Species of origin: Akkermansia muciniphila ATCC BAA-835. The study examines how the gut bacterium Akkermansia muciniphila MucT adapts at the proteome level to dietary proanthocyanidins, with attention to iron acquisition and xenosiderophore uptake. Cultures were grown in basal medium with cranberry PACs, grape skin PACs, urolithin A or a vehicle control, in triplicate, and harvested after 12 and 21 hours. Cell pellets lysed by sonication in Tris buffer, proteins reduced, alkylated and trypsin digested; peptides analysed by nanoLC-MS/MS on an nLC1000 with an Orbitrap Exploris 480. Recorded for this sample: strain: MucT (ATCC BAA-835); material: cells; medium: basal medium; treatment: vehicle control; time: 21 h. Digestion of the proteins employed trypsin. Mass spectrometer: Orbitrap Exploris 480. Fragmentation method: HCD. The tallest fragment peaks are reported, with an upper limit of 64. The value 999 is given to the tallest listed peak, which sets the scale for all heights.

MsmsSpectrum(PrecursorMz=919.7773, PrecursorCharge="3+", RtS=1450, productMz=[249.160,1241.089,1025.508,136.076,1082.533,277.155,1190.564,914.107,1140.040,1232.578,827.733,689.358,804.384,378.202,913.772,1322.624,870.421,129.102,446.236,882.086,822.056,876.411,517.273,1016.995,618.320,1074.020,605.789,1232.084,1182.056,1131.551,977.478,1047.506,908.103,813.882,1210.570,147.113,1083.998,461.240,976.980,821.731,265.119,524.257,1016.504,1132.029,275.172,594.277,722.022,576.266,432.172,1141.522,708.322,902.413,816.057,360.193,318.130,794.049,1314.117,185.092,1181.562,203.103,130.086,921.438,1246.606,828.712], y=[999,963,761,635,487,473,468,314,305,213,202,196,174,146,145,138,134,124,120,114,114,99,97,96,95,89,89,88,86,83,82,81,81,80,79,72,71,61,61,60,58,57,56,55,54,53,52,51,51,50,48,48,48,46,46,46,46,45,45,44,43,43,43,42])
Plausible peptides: {"LYTTDNPNVLRMEYKDDATAGNGAK": 0.99}
Elemental formula: C117H185N33O42S
Matched intensity: 91%
Bonds covered: 18 of 24
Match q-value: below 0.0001
Protein: Phosphoribosylaminoimidazole-succinocarboxamide synthase (purC, B2UP00)
Location: 12-36
Organism: Akkermansia muciniphila
Neutral mass: 2756.310 Da
Fragment matches: 147.113: y1 | 275.172: y3 | 446.236: y5 | 517.273: y6 | 618.320: y7 | 689.358: y8 | 804.384: y9 | 1047.506: y11 | 524.257: y11++ | 1210.570: y12 | 605.789: y12++ | 813.882: y15++ | 870.421: y16++ | 976.980: y18++ | 1025.508: y19++ | 1082.533: y20++ | 1140.040: y21++ | 1190.564: y22++ | 794.049: y22+++ | 1241.089: y23++ | 827.733: y23+++ | 1322.624: y24++ | 882.086: y24+++ | 277.155: b2 | 378.202: b3 | 594.277: b5 | 708.322: b6 | 977.478: b16++ | 129.102: y1-H2O | 130.086: y1-NH3 | 1016.504: y19-H2O++ | 1016.995: y19-NH3++ | 1074.020: y20-NH3++ | 1181.562: y22-H2O++ | 1182.056: y22-NH3++ | 1232.084: y23-H2O++ | 1232.578: y23-NH3++ | 1314.117: y24-NH3++ | 360.193: b3-H2O | 461.240: b4-H2O | 576.266: b5-H2O | 249.160: a2 | 913.772: parent-H2O+++ | 914.107: parent-NH3+++ | 185.092: internal TT-H2O | 203.103: internal TT | 265.119: internal YT | 318.130: internal TTD | 432.172: internal TTDN | 136.076: imm. Y